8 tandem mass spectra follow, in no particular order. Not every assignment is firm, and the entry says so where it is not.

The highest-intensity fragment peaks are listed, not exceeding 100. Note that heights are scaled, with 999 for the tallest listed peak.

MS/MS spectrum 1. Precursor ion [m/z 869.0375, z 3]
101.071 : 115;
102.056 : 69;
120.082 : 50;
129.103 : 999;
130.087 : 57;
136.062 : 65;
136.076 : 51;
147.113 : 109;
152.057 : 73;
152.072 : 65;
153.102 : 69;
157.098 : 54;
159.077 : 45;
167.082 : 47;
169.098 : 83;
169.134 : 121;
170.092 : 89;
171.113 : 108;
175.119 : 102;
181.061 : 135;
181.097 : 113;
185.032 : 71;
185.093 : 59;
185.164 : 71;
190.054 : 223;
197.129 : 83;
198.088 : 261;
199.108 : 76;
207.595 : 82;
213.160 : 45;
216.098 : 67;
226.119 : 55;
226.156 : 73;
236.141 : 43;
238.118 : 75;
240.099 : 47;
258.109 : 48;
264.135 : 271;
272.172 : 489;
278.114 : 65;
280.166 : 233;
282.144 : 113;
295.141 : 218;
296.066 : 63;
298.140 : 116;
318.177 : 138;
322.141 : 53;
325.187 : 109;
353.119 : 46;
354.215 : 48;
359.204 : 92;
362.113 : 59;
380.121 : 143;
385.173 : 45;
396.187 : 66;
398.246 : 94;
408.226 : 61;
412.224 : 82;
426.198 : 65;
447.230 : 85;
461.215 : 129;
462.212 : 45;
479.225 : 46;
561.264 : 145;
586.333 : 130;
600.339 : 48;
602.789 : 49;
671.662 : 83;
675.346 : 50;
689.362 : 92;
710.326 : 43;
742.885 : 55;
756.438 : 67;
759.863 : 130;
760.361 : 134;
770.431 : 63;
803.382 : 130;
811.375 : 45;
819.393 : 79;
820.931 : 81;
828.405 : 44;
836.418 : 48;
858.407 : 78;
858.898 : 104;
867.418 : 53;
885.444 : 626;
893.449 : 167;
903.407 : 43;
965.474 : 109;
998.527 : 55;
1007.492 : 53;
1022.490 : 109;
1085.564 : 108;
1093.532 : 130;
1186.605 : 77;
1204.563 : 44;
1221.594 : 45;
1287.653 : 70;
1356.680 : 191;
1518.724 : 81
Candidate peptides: no confident match
Neutral mass: 2604.091 Da

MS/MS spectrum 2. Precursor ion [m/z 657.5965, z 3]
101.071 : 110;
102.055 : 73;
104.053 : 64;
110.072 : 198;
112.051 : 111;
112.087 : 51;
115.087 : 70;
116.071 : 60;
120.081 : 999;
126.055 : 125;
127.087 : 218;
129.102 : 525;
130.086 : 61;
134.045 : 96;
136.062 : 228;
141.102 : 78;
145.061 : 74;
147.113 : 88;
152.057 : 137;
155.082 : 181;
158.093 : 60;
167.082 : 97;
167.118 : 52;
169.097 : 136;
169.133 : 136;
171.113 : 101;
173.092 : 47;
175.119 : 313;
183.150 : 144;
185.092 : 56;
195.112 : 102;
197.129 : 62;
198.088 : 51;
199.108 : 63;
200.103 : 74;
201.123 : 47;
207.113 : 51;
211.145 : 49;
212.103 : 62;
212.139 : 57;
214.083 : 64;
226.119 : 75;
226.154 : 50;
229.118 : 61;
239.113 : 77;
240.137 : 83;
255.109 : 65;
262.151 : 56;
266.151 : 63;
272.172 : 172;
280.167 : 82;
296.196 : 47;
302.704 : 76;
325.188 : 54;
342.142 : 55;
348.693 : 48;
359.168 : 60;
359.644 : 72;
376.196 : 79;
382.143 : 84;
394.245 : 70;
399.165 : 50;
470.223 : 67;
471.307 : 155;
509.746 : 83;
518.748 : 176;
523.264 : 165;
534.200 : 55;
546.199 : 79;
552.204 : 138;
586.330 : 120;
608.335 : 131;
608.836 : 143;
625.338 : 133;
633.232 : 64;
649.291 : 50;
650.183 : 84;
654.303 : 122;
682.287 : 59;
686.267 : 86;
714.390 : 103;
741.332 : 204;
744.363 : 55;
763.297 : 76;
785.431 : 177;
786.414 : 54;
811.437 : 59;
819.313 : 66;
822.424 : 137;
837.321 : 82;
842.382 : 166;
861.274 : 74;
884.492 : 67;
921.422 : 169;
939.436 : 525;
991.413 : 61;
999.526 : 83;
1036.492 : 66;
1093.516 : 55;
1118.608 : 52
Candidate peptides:
- SGS(+79.97)QGM(+15.99)SFGPPTSMFNSR: 0.65
- S(+79.97)GSQGM(+15.99)SFGPPTSMFNSR: 0.20
- SGSQGM(+15.99)S(+79.97)FGPPTSMFNSR: 0.15
These differ only in where the modification sits.
Neutral mass: 1969.768 Da
Fragment annotation for the first candidate: 120.08 Imm-F, 939.44 y8, 175.12 y1, 741.33 y6, 518.75 y9²⁺, 921.42 y8-H2O, 842.38 y7, 523.26 y4, 654.30 y5, 101.07 Imm-Q, 382.14 internal-M(+15.99)SF, 509.75 y9-H2O²⁺, 837.32 b9-H3PO4, 376.20 y3, 546.20 b6-H3PO4, 145.06 b2, 470.22 y8²⁺, 1036.49 y9, 633.23 b7-H3PO4, 214.08 b3-H3PO4, 104.05 Imm-M, 158.09 y1-NH3, 359.17 y3-NH3, 262.15 y2, 342.14 b4-H3PO4, 1093.52 y10, 112.09 Imm-R-NH3, 399.17 b5-H3PO4

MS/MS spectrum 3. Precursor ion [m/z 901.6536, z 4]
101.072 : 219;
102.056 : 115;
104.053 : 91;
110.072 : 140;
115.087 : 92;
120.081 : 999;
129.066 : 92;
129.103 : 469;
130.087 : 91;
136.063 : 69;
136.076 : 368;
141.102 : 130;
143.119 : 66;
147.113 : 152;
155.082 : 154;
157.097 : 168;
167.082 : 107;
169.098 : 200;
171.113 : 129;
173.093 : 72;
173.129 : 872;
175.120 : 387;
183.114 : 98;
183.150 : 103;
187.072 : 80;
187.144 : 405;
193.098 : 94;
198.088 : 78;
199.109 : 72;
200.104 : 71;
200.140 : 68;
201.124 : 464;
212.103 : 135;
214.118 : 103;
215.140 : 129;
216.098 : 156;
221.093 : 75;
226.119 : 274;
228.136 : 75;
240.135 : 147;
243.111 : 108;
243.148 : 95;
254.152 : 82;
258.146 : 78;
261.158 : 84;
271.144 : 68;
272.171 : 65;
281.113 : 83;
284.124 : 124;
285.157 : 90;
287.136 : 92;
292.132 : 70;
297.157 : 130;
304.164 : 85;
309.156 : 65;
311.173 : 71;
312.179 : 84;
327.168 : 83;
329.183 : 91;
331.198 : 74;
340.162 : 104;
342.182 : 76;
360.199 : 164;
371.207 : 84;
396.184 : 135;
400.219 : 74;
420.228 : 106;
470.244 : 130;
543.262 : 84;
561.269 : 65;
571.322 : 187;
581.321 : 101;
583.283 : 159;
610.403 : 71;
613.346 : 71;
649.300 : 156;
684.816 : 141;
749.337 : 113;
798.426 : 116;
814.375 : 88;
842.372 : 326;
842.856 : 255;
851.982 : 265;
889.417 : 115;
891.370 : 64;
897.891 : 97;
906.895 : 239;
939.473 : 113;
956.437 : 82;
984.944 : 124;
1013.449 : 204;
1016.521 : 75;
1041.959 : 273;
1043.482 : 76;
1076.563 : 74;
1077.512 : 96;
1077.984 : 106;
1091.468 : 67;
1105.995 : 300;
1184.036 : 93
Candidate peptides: none found
Neutral mass: 3602.585 Da

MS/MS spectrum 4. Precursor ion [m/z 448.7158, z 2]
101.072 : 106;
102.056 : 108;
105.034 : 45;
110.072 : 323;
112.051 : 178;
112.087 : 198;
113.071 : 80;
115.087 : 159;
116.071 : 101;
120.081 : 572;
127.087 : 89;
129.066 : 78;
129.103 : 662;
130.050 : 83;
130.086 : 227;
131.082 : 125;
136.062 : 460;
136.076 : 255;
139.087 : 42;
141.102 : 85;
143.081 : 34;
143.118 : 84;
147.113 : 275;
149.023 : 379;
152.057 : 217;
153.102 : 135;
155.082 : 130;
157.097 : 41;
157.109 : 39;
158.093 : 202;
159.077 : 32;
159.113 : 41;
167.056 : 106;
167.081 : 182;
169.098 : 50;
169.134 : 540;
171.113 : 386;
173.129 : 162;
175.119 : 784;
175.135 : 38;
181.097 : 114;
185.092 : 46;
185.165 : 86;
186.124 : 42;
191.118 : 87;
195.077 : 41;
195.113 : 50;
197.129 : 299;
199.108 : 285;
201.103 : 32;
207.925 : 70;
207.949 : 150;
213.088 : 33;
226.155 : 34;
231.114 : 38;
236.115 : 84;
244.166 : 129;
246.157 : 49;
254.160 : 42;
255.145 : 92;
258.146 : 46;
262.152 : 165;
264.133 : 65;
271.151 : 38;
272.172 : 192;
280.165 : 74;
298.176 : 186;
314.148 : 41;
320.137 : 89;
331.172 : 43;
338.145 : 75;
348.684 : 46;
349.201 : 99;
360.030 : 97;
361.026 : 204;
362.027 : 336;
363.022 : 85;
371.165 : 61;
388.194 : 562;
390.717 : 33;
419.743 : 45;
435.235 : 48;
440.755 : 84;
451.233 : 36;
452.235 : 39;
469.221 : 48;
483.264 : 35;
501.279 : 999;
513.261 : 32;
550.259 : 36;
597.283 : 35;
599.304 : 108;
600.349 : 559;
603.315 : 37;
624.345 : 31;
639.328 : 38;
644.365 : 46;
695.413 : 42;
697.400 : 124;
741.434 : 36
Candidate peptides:
- TPVIGS(+79.97)SR: 0.95
Error: +0.7 ppm; Neutral mass: 895.417 Da; Stretches of unproven order: T1-P2, I4-S6
Fragment annotation: 501.28 y5-H3PO4, 175.12 y1, 388.19 y4-H3PO4, 600.35 y6-H3PO4, 171.11 a2, 199.11 b2, 158.09 y1-NH3, 112.09 Imm-R-NH3, 298.18 b3, 262.15 y2, 697.40 y7-H3PO4, 181.10 b2-H2O, 349.20 y7-H3PO4²⁺, 280.17 b3-H2O, 331.17 y3-H3PO4, 157.11 y1-H2O, 624.35 b7-H3PO4

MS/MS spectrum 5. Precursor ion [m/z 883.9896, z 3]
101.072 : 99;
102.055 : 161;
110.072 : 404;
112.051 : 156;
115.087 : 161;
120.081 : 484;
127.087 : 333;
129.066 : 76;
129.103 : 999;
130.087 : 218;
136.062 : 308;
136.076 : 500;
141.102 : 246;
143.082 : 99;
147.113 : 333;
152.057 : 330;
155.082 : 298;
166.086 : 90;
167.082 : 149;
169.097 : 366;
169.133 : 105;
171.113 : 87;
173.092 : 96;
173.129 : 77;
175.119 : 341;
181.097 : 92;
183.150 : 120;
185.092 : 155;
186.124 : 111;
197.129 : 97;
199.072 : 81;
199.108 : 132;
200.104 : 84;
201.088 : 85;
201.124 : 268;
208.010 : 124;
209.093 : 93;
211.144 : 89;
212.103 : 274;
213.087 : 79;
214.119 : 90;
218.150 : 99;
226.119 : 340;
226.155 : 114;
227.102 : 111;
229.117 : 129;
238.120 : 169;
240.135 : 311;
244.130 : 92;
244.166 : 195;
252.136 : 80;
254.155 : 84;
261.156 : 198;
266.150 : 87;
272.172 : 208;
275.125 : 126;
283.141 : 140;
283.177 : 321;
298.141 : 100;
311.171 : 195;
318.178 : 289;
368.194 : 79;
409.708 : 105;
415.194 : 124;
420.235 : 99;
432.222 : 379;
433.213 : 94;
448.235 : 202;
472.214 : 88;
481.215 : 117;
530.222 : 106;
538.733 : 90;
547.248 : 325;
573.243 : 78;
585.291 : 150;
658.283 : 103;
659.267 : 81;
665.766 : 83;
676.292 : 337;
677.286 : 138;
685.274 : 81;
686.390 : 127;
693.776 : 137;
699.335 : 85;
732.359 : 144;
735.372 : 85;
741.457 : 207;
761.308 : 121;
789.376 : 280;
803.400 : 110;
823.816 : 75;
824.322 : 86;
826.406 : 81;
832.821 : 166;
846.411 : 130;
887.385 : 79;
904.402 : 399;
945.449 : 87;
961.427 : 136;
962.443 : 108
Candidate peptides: unidentified
Neutral mass: 2648.947 Da

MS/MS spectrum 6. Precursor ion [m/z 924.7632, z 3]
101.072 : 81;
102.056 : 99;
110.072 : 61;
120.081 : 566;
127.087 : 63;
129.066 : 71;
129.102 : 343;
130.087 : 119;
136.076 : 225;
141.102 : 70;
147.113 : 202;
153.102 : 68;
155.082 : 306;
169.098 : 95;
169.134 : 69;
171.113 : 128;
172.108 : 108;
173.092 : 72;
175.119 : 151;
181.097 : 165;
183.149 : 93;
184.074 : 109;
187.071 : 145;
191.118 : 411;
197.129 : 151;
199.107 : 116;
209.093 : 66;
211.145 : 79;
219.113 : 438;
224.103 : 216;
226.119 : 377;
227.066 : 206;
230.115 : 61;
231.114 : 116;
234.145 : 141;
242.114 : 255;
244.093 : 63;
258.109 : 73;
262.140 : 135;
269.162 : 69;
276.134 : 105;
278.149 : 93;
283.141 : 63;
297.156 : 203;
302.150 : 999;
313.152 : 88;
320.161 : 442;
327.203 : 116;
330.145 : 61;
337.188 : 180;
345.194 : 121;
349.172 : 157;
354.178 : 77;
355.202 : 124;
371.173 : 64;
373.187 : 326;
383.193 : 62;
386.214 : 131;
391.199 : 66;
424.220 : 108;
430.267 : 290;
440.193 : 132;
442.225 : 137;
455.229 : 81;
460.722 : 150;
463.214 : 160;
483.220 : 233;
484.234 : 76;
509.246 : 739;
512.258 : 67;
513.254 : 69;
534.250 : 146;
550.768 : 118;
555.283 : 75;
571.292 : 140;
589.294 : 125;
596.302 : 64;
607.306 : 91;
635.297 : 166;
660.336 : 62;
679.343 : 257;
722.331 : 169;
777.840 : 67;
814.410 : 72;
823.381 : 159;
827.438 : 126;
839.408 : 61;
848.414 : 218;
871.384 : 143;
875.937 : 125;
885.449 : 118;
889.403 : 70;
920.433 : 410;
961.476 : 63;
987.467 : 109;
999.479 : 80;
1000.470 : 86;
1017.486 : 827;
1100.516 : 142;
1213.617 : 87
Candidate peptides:
- AFTAPGSLSFPGAAGELT(+79.97)PPTSTANSDK: 0.95
Error: -0.5 ppm; Neutral mass: 2771.268 Da; Stretches of unproven order: A1-F2, P5-T18
Fragment annotation: 302.15 b3-H2O, 1017.49 y10, 509.25 y10²⁺, 120.08 Imm-F, 320.16 b3, 219.11 b2, 191.12 a2, 920.43 y9, 226.12 internal-APG, 129.10 y1-H2O, 373.19 b4-H2O, 155.08 internal-PG, 242.11 internal-PGS, 483.22 internal-PGAAGE, 848.41 y18-H3PO4²⁺, 224.10 internal-PGS-H2O, 297.16 internal-PGAA, 147.11 y1, 722.33 y7, 635.30 y6, 181.10 internal-PT-H2O, 463.21 y4, 823.38 y8, 349.17 y3, 460.72 y9²⁺, 534.25 y5, 187.07 internal-GE, 1100.52 y11-H3PO4, 442.23 internal-PGSLS, 262.14 y2, 171.11 internal-PT-CO, 589.29 internal-PGSLSF, 355.20 internal-PGSL, 130.09 y1-NH3, 550.77 y11-H3PO4²⁺, 199.11 internal-PT, 102.06 Imm-E, 169.10 internal-AP, 607.31 y12-H3PO4²⁺, 313.15 internal-APGS, 1213.62 y12-H3PO4, 1000.47 y10-H2O 13C, 101.07 internal-GA-CO, 999.48 y10-H2O, 354.18 internal-PGAAG, 484.23 internal-PPTST, 555.28 internal-PPTSTA, 258.11 internal-AGE, 173.09 internal-TA, 814.41 b9-H2O, 129.07 internal-GA, 141.10 internal-AP-CO, 391.20 b4, 961.48 b10-H2O, 127.09 internal-PG-CO, 383.19 internal-PPTS

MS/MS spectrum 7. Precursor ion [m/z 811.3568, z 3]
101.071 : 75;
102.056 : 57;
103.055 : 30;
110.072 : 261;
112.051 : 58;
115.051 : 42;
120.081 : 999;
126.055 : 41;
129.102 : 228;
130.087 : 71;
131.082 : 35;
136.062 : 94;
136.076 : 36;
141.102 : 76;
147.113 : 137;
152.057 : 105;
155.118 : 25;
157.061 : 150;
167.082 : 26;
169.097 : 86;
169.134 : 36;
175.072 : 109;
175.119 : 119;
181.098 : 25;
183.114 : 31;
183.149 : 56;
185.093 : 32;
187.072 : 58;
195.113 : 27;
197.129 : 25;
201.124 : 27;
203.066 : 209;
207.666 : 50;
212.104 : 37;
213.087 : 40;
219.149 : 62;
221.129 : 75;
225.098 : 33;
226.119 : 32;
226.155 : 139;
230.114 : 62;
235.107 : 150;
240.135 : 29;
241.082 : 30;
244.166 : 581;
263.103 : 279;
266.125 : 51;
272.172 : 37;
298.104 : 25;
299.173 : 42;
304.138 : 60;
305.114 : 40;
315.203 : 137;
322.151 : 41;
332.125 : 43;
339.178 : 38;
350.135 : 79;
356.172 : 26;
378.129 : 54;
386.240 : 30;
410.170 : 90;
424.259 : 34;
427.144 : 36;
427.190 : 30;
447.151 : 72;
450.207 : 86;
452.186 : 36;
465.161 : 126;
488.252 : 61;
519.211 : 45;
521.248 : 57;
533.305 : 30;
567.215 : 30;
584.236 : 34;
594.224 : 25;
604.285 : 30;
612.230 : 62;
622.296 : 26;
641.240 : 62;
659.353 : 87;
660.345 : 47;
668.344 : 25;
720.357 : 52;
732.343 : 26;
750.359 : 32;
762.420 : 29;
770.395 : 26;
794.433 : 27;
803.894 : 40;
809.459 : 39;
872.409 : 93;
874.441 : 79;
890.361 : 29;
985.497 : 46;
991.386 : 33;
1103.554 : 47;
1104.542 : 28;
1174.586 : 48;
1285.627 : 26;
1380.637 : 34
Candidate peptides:
- SDFDFVPSHQATQSQGS(+79.97)FAAPK: 0.65
- SDFDFVPSHQATQS(+79.97)QGSFAAPK: 0.35
These differ only in where the modification sits.
Neutral mass: 2431.049 Da
Fragment annotation for the first candidate: 120.08 Imm-F, 244.17 y2, 263.10 internal-DF, 110.07 Imm-H, 129.10 y1-H2O, 203.07 b2, 235.11 internal-DF-CO, 226.16 y2-H2O, 315.20 y3, 147.11 y1, 465.16 b4, 175.07 a2, 410.17 internal-FDF, 659.35 y7-H3PO4, 169.10 internal-AP, 450.21 internal-PSHQ, 350.14 b3, 874.44 y9-H3PO4, 141.10 internal-AP-CO, 101.07 Imm-Q, 447.15 b4-H2O, 130.09 y1-NH3, 230.11 internal-TQ, 612.23 b5, 304.14 internal-PSH-H2O, 521.25 internal-PSHQA, 378.13 internal-DFD, 720.36 y14-H3PO4²⁺, 266.13 internal-HQ, 1174.59 y12-H3PO4, 1103.55 y11-H3PO4, 660.35 y7-H3PO4 13C, 332.13 b3-H2O, 322.15 internal-PSH, 212.10 internal-TQ-H2O, 169.13 internal-VP-CO, 584.24 a5, 225.10 internal-SH, 185.09 internal-PS, 533.31 y5, 386.24 y4, 240.14 internal-AAP, 1104.54 y11-H3PO4 13C, 167.08 internal-PS-H2O, 622.30 internal-PSHQAT, 197.13 internal-VP, 594.22 b5-H2O

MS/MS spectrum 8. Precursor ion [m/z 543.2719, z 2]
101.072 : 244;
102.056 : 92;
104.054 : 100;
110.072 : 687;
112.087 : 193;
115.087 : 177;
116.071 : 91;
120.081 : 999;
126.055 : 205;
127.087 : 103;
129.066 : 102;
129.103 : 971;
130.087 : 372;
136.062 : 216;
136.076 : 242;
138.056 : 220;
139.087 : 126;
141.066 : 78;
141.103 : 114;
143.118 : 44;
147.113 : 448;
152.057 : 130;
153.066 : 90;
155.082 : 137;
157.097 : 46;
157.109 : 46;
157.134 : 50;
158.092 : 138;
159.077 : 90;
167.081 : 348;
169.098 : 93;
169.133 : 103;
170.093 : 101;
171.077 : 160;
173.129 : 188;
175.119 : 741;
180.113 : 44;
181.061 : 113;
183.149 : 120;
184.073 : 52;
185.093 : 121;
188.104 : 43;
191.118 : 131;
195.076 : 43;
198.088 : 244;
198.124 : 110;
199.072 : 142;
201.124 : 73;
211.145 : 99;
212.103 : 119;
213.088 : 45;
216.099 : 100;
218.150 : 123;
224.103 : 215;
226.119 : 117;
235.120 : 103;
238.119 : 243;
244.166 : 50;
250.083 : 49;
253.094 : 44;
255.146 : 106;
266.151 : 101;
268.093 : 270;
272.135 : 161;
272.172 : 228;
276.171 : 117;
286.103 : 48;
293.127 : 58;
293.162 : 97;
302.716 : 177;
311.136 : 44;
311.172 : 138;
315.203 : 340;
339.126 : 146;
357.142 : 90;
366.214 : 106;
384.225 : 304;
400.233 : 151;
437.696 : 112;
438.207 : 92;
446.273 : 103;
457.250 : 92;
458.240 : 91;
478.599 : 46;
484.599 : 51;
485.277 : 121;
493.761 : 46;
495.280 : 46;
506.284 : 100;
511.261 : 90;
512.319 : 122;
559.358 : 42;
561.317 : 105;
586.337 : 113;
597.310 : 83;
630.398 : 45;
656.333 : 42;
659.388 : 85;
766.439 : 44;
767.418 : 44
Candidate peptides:
- QSLFKS(+79.97)PAK: 0.99
Error: -2.4 ppm; Neutral mass: 1084.529 Da; Stretches of unproven order: Q1-S2, L3-S6
Fragment annotation: 120.08 Imm-F, 129.10 y1-H2O, 147.11 y1, 130.09 y1-NH3, 315.20 y3, 384.23 y4-H3PO4, 101.07 a1, 198.09 b2-H2O, 199.07 b2-NH3, 311.17 b3-H2O, 218.15 y2, 512.32 y5-H3PO4, 586.34 b5-H2O, 216.10 b2, 458.24 b4-H2O, 659.39 y6-H3PO4, 201.12 y2-NH3, 188.10 a2

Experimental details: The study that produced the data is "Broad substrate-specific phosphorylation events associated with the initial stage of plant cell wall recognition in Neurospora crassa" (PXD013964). Organism: Neurospora crassa. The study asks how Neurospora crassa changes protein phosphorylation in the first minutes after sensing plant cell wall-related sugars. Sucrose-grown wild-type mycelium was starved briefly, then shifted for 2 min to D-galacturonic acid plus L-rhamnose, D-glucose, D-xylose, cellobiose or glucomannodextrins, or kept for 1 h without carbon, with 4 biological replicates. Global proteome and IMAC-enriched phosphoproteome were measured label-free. Spectra from Q Exactive.